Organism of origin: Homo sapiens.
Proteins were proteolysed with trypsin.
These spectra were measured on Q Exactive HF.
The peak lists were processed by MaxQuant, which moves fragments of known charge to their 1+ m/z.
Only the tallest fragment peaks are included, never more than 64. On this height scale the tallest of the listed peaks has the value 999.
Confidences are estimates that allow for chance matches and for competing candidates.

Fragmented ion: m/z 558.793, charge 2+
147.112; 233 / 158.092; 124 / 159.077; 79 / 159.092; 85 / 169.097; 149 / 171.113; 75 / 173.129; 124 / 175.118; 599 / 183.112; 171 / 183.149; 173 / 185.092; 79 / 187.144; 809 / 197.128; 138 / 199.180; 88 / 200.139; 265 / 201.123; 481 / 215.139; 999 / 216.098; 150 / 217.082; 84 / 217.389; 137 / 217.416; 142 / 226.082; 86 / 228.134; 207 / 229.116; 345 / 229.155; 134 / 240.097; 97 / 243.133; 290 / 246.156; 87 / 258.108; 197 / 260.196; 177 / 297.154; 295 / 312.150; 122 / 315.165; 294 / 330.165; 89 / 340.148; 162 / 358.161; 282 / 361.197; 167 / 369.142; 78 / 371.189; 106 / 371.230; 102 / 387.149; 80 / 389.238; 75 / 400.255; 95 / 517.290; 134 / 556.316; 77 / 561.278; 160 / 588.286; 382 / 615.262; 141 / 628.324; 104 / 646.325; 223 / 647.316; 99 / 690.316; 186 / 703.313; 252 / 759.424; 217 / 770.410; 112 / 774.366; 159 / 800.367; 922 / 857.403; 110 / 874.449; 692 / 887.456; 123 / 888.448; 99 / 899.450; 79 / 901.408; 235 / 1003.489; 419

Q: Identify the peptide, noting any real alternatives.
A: IEDLEQEIK
Assignment confidence: 99%
Other possibilities: none found

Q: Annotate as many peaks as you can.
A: 215.139 [a2]; 874.449 [y7]; 1003.489 [y8]; 243.133 [b2]; 358.161 [b3]; 147.112 [y1]; 759.424 [y6]; 260.196 [y2]; 340.148 [b3-H2O]; 517.290 [y4]; 371.189 [internal LEQ]; 628.324 [y5-H2O]; 371.230 [y3-H2O]; 330.165 [a3]; 387.149 [internal EQE]; 369.142 [internal EQE-H2O]; 389.238 [y3]

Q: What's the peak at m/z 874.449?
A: m/z 874.449 represents y7, namely the last 7 residues (DLEQEIK), charge 1+.

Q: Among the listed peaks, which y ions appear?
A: y1, y2, y3, y4, y6, y7 and y8.

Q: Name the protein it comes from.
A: GRIP and coiled-coil domain-containing protein 2 (GCC2, Q8IWJ2), residues 1183 to 1191.

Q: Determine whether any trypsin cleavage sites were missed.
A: It has none.